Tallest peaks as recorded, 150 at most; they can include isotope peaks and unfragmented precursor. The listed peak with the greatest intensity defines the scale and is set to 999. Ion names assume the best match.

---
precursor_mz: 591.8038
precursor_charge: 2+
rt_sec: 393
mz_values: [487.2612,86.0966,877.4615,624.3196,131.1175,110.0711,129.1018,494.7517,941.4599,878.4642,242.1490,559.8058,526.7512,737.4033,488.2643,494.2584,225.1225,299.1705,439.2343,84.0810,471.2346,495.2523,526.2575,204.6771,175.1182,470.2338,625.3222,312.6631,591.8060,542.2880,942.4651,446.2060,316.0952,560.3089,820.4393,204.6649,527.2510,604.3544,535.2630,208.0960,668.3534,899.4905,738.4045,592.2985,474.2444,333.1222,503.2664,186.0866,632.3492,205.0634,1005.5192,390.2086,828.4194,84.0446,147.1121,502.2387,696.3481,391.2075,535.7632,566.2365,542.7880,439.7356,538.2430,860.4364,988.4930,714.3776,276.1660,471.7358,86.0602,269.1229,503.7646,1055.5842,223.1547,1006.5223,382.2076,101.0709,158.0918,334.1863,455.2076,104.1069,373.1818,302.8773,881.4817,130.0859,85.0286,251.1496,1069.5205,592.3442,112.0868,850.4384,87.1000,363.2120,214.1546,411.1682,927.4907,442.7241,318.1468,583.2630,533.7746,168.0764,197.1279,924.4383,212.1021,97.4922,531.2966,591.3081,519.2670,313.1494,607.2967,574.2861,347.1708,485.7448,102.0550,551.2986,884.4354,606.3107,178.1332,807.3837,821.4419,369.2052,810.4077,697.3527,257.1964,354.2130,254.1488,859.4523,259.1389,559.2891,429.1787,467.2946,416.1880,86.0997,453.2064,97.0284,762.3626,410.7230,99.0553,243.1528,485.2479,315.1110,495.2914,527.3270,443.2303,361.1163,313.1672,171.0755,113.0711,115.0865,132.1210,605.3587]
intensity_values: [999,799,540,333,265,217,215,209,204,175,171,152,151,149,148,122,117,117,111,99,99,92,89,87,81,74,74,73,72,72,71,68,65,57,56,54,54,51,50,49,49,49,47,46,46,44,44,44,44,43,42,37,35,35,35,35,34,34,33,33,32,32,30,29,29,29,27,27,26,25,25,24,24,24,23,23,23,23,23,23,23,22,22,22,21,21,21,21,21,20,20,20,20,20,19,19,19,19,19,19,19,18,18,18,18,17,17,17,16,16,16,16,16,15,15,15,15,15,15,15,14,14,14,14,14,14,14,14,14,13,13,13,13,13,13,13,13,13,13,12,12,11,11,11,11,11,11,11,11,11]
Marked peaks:
487.2612,y4
86.0966,immonium L/I
877.4615,y8-CH4SO
624.3196,y5
110.0711,immonium H
941.4599,y8
878.4642,y8-CH4SO iso1
242.1490,b2
559.8058,parent-CH4SO(2+)
526.7512,y9-NH3(2+)
737.4033,y6
488.2643,y4 iso1
225.1225,b2-NH3
299.1705,b3
439.2343,y8-CH4SO(2+)
471.2346,y8(2+)
526.2575,y9-H2O(2+)
175.1182,y1
470.2338,y4-NH3
625.3222,y5 iso1
312.6631,y5(2+)
591.8060,parent(2+)
942.4651,y8 iso1
446.2060,b4
560.3089,parent-CH4SO(2+) iso1
820.4393,y7-CH4SO
527.2510,y9-NH3(2+) iso1
535.2630,y9(2+)
668.3534,a6
738.4045,y6 iso1
333.1222,int QGM(ox)
503.2664,y9-CH4SO(2+)
186.0866,int QG
632.3492,b6-CH4SO
205.0634,int GM(ox)
1005.5192,y9-CH4SO
390.2086,y3
84.0446,immonium Q-NH3
696.3481,b6
535.7632,y9(2+) iso1
439.7356,y8-CH4SO(2+) iso1
276.1660,y2
471.7358,y8(2+) iso1
503.7646,y9-CH4SO(2+) iso1
223.1547,int LH-CO
1006.5223,y9-CH4SO iso1
382.2076,b4-CH4SO
101.0709,immonium Q
158.0918,y1-NH3
455.2076,int GM(ox)LH
373.1818,y3-NH3
251.1496,int LH
1069.5205,y9
112.0868,immonium R-NH3
87.1000,immonium L/I iso1
214.1546,a2
442.7241,y7(2+)
318.1468,int GM(ox)L
924.4383,y8-NH3
212.1021,int PN
531.2966,a5
313.1494,int PNT
607.2967,y5-NH3
884.4354,y7
606.3107,y5-H2O
821.4419,y7-CH4SO iso1
369.2052,y6(2+)
697.3527,b6 iso1
259.1389,y2-NH3
559.2891,b5
429.1787,b4-NH3
410.7230,y7-CH4SO(2+)
243.1528,b2 iso1
495.2914,b5-CH4SO
443.2303,y7(2+) iso1
313.1672,y5(2+) iso1
Best hit: IQGM(ox)LHPNTR (high)
Mods: oxidation on M4 | Formula: C49H83N17O15S | Monoisotopic mass: 1181.5975 Da | Explained intensity: 71% | Cleavages seen: 9 of 9

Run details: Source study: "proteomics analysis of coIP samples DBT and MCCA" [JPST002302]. The material is from Mus musculus. Conditions of this sample: genotype: wild type; treatment: anti-MCCA antibody pull-down. Proteins were digested with trypsin. The instrument in this experiment was Q Exactive; ions were fragmented by HCD.